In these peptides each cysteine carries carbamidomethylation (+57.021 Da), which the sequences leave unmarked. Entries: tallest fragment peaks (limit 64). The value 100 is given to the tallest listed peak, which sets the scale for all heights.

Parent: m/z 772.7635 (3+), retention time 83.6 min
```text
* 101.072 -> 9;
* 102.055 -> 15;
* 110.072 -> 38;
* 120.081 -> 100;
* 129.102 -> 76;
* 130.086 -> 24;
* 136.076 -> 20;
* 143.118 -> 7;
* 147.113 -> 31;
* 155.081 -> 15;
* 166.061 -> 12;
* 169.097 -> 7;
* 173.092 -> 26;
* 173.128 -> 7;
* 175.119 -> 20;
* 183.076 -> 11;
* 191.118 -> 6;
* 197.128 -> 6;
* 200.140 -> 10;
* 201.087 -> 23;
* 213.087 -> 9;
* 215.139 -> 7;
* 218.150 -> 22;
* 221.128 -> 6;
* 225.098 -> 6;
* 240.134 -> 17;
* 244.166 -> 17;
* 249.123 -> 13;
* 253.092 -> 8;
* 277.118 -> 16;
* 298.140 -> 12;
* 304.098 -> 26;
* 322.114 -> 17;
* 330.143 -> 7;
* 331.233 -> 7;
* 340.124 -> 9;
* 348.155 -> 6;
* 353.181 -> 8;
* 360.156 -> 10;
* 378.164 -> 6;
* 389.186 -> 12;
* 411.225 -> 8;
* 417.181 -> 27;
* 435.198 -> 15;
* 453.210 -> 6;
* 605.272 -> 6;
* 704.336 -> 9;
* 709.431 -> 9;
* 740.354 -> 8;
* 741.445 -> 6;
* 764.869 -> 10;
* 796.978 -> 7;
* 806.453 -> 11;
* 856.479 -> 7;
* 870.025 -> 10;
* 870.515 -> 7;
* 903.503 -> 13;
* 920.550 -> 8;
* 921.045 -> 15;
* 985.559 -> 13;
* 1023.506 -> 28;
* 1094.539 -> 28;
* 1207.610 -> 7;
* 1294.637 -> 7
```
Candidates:
1) EAFETFINKRPNKPAELIAK (confidence 90%)
Mods: none; Formula: C106H170N28O30; Bonds covered: 8 of 19; Protein match: Cullin-4B (CUL4B, Q13620); Residues: 546-565; Precursor neutral mass: 2315.269 Da; Stretches of unproven order: E1-A2, F6-K13, P14-L17
Peak annotations: 102.055 is a(1) | 120.081 is imm F | 129.102 is y(1)-H2O | 130.086 is y(1)-NH3 | 147.113 is y(1) | 173.092 is a(2) | 183.076 is b(2)-H2O | 200.140 is y(2)-H2O | 201.087 is b(2) | 218.150 is y(2) | 298.140 is internal PAE | 330.143 is b(3)-H2O | 331.233 is y(3) | 348.155 is b(3) | 360.156 is internal FET-H2O | 378.164 is internal FET | 411.225 is internal PAEL | 741.445 is y(7) | 870.025 is y(15)^2+ | 920.550 is y(16)^2+ | 921.045 is y(16)^2+ isotope

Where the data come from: Source organism: Homo sapiens. Recorded for this sample: material: primary fibroblasts; treatment: untreated control; extract: cytoplasmic fraction; method: LC-MS/MS data-dependent, Q Exactive, label-free. Proteins were subjected to digestion with trypsin. Precursor fragmentation: HCD.